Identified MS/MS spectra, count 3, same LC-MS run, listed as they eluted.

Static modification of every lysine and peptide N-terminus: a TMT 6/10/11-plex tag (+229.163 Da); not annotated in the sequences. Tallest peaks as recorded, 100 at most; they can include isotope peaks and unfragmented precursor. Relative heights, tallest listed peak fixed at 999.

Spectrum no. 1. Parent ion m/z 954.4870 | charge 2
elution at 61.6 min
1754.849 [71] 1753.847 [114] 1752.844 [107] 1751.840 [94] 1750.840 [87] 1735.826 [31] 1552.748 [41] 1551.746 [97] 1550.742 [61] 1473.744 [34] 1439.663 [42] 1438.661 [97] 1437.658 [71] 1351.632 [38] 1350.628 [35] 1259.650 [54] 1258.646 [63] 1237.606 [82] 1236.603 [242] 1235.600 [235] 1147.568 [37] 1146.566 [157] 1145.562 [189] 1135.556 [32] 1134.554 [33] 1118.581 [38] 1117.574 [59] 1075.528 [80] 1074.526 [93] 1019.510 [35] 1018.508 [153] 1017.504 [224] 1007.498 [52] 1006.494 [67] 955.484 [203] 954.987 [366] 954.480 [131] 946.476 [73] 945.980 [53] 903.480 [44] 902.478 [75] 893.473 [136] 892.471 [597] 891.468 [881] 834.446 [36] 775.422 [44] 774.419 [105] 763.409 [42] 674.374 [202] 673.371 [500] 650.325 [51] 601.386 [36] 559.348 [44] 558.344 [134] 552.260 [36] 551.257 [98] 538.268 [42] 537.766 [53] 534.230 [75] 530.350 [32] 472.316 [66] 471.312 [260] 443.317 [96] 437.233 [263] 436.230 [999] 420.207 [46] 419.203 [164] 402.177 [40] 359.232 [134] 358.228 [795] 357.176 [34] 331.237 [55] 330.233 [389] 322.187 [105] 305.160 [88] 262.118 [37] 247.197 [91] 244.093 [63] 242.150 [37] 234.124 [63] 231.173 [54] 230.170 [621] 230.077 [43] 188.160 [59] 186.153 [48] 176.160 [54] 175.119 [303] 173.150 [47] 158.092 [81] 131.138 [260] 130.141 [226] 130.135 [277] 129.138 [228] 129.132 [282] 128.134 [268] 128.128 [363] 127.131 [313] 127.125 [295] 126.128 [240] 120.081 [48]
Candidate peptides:
1. QLSDTQDGALVDNFR, high, 99%
Ions assigned: 120.081 imm F, 126.128 tag reporter, 127.125 tag reporter, 127.131 tag reporter, 128.128 tag reporter, 128.134 tag reporter, 129.132 tag reporter, 129.138 tag reporter, 130.135 tag reporter, 130.141 tag reporter, 131.138 tag reporter, 158.092 y1-NH3, 175.119 y1, 230.077 internal DN, 230.170 cleaved tag, 231.173 cleaved tag 13C, 234.124 internal NF-CO, 242.150 internal GAL, 244.093 internal QD, 262.118 internal NF, 305.160 y2-NH3, 322.187 y2, 330.233 a1, 331.237 a1 13C, 357.176 internal DGAL, 358.228 b1, 359.232 b1 13C, 419.203 y3-NH3, 420.207 y3-NH3 13C, 436.230 y3, 437.233 y3 13C, 443.317 a2, 471.312 b2, 472.316 b2 13C, 530.350 a3, 534.230 y4-NH3, 551.257 y4, 552.260 y4 13C, 558.344 b3, 559.348 b3 13C, 650.325 y5, 673.371 b4, 674.374 b4 13C, 763.409 y6, 774.419 b5, 775.422 b5 13C, 834.446 y7, 891.468 y8, 892.471 y8 13C, 893.473 y8 13C2, 902.478 b6, 903.480 b6 13C, 945.980 prec-NH3++, 946.476 prec-NH3++ 13C, 954.480 prec++, 1006.494 y9, 1007.498 y9 13C, 1017.504 b7, 1018.508 b7 13C, 1019.510 b7 13C2, 1074.526 b8, 1075.528 b8 13C, 1117.574 a9, 1118.581 a9 13C, 1134.554 y10, 1135.556 y10 13C, 1145.562 b9, 1146.566 b9 13C, 1147.568 b9 13C2, 1235.600 y11, 1236.603 y11 13C, 1237.606 y11 13C2, 1258.646 b10, 1259.650 b10 13C, 1350.628 y12, 1351.632 y12 13C, 1437.658 y13, 1438.661 y13 13C, 1439.663 y13 13C2, 1550.742 y14, 1551.746 y14 13C, 1552.748 y14 13C2

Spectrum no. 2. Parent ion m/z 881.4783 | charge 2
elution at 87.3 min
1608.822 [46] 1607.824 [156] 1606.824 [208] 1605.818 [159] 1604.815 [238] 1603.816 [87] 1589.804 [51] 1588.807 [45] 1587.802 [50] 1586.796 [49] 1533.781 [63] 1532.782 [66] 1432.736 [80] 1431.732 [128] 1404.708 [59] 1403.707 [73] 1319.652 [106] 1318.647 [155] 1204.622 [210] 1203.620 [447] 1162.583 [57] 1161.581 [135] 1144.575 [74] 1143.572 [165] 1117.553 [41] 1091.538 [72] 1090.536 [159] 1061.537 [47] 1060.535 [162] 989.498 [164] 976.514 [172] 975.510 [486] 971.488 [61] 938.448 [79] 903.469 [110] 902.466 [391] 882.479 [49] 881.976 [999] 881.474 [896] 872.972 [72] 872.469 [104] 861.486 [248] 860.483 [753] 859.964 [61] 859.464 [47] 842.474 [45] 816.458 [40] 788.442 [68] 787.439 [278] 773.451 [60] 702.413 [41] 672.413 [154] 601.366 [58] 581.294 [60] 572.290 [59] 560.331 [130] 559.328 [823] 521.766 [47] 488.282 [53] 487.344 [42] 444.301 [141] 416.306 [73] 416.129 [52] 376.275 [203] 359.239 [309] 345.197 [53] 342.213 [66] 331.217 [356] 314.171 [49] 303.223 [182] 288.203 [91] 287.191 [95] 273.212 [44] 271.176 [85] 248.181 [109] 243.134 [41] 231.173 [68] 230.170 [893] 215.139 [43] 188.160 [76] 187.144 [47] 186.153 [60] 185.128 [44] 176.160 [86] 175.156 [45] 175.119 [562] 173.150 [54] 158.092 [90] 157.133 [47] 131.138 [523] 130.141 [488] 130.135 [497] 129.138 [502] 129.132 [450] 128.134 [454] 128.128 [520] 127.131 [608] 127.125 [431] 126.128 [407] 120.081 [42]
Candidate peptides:
1. TLDIDDSATLEALR, high, 99%
Ions assigned: 126.128 tag reporter, 127.125 tag reporter, 127.131 tag reporter, 128.128 tag reporter, 128.134 tag reporter, 129.132 tag reporter, 129.138 tag reporter, 130.135 tag reporter, 130.141 tag reporter, 131.138 tag reporter, 157.133 internal AL-CO, 158.092 y1-NH3, 175.119 y1, 185.128 internal AL, 187.144 internal TL-CO, 215.139 internal TL, 230.170 cleaved tag, 231.173 cleaved tag 13C, 243.134 internal LE, 271.176 y2-NH3, 288.203 y2, 303.223 a1, 314.171 internal LEA, 331.217 b1, 342.213 y3-NH3, 359.239 y3, 416.306 a2, 444.301 b2, 488.282 y4, 559.328 b3, 560.331 b3 13C, 601.366 y5, 672.413 b4, 702.413 y6, 773.451 y7, 787.439 b5, 788.442 b5 13C, 842.474 y8-H2O, 860.483 y8, 861.486 y8 13C, 872.469 prec-H2O++, 872.972 prec-H2O++ 13C, 881.474 prec++, 881.976 prec++ 13C, 882.479 prec++ 13C2, 902.466 b6, 903.469 b6 13C, 971.488 b7-H2O, 975.510 y9, 976.514 y9 13C, 989.498 b7, 1060.535 b8, 1061.537 b8 13C, 1090.536 y10, 1091.538 y10 13C, 1143.572 b9-H2O, 1144.575 b9-H2O 13C, 1161.581 b9, 1162.583 b9 13C, 1203.620 y11, 1204.622 y11 13C, 1318.647 y12, 1319.652 y12 13C, 1403.707 b11, 1404.708 b11 13C, 1431.732 y13, 1432.736 y13 13C

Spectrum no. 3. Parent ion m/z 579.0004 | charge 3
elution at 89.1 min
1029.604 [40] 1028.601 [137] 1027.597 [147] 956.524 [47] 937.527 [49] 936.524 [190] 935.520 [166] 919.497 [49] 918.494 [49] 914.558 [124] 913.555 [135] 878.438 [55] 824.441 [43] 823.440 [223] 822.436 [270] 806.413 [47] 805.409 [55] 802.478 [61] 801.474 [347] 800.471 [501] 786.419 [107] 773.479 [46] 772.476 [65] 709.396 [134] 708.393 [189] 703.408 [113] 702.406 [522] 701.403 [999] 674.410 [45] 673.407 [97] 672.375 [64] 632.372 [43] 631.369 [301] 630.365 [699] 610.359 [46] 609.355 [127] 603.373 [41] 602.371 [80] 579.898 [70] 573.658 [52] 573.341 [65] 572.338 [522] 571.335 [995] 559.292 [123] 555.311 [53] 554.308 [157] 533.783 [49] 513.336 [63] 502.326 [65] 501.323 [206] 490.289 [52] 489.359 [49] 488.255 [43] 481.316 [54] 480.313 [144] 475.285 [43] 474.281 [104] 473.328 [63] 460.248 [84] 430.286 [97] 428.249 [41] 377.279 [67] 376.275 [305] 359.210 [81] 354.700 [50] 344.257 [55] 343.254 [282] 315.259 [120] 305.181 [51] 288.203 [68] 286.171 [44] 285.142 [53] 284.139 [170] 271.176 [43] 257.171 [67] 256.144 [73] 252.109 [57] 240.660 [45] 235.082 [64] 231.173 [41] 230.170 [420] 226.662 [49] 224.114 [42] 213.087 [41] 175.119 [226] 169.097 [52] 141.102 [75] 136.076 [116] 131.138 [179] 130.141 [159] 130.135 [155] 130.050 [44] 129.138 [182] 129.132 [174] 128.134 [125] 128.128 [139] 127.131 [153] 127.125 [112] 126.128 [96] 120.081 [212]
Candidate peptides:
1. LSAEAVLNHPWIR, high, 99%
Ions assigned: 126.128 tag reporter, 127.125 tag reporter, 127.131 tag reporter, 128.128 tag reporter, 128.134 tag reporter, 129.132 tag reporter, 129.138 tag reporter, 130.135 tag reporter, 130.141 tag reporter, 131.138 tag reporter, 175.119 y1, 224.114 internal NH-CO, 230.170 cleaved tag, 231.173 cleaved tag 13C, 252.109 internal NH, 256.144 internal PW-CO, 271.176 y2-NH3, 284.139 internal PW, 285.142 internal PW 13C, 286.171 y4++, 288.203 y2, 315.259 a1, 343.254 b1, 344.257 b1 13C, 354.700 y5++, 430.286 b2, 473.328 a3, 474.281 y3, 475.285 y3 13C, 501.323 b3, 502.326 b3 13C, 554.308 y4-NH3, 555.311 y4-NH3 13C, 571.335 y4, 572.338 y4 13C, 573.341 y4 13C2, 602.371 a4, 603.373 a4 13C, 630.365 b4, 631.369 b4 13C, 632.372 b4 13C2, 673.407 a5, 674.410 a5 13C, 701.403 b5, 702.406 b5 13C, 703.408 b5 13C2, 708.393 y5, 709.396 y5 13C, 772.476 a6, 773.479 a6 13C, 800.471 b6, 801.474 b6 13C, 802.478 b6 13C2, 805.409 y6-NH3, 806.413 y6-NH3 13C, 822.436 y6, 823.440 y6 13C, 824.441 y6 13C2, 913.555 b7, 914.558 b7 13C, 918.494 y7-NH3, 919.497 y7-NH3 13C, 935.520 y7, 936.524 y7 13C, 937.527 y7 13C2, 1027.597 b8, 1028.601 b8 13C, 1029.604 b8 13C2

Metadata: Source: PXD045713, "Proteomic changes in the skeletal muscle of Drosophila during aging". Sample species: Drosophila melanogaster. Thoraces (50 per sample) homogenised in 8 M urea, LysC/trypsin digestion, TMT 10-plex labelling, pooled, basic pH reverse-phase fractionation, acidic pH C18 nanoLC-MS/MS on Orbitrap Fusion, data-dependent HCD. Experimental condition: run type: fraction series; strain: w1118; material: thorax (skeletal muscle), male; mixed conditions: age 1 week and 8 weeks; fraction: 7. The enzyme used for digestion was trypsin. Fragmentation: HCD; instrument: Orbitrap Fusion.